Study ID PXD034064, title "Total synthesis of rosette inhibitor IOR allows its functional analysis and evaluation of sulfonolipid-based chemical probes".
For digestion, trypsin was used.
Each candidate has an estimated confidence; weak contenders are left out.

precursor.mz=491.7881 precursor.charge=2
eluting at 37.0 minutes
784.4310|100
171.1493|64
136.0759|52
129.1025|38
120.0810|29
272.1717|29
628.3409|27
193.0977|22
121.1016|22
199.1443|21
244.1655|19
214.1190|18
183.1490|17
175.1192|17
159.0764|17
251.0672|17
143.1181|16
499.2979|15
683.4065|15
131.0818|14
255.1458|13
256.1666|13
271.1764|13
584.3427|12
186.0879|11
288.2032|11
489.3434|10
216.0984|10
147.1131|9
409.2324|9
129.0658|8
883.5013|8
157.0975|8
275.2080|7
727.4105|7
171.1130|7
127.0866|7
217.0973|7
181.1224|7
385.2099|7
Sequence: VVGVEVQPR (prob. 0.99)
Formula: C43H75N13O13
Calculated mass: 981.5607 Da
Matched intensity: 49%
Backbone bonds with an ion: 7 of 8
Source protein: Transmembrane 9 superfamily member (PTSG_05675, F2UBW5)
Location: 123-131
Organism: Salpingoeca rosetta
Annotation: internal VG-CO (129.1025), internal VG (157.0975), a2 (171.1493), y1 (175.1192), b2 (199.1443), y2-NH3 (255.1458), b3 (256.1666), y2 (272.1717), internal VGVE (385.2099), y4 (499.2979), y5 (628.3409), y6 (727.4105), y7 (784.4310), y8 (883.5013)